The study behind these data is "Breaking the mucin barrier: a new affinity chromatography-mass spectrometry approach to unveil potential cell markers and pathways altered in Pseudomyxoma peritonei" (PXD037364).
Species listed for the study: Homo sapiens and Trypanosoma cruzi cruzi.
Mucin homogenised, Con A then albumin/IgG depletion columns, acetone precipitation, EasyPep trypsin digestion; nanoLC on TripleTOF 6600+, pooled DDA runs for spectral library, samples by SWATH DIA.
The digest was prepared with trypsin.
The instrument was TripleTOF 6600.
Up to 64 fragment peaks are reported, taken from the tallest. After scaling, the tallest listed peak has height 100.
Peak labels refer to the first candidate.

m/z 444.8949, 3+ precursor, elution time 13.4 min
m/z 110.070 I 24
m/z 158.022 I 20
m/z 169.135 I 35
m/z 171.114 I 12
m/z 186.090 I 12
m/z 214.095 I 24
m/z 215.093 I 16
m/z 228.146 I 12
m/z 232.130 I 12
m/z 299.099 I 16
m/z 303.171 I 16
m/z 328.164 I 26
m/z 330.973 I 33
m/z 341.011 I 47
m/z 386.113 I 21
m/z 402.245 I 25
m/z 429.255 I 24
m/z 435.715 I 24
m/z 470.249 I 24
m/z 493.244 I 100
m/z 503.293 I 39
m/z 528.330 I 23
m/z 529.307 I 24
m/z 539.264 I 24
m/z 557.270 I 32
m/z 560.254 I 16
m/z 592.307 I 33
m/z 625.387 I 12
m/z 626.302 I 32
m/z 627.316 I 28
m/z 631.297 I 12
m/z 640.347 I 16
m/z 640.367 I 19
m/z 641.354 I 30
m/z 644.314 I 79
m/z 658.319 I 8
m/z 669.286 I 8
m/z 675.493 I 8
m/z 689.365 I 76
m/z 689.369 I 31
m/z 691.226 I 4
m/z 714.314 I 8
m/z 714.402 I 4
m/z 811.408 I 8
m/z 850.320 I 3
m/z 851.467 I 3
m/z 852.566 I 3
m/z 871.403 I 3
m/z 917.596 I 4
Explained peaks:
m/z 228.146: b2
m/z 470.249: b5
m/z 493.244: y4
m/z 539.264: b6-H2O
m/z 557.270: b6
m/z 592.307: y5
m/z 626.302: b7-H2O
m/z 644.314: b7
m/z 689.365: y6
Proposed sequence: ARGQGSSPVAM(ox)QK (99%)
Explained intensity: 37% | Source protein: Vinculin (VCL, P18206) | Residues: 340-352 | Observed mass: 1331.663 Da | Residues the ladder does not order: A1-R2, G3-G5, A10-K13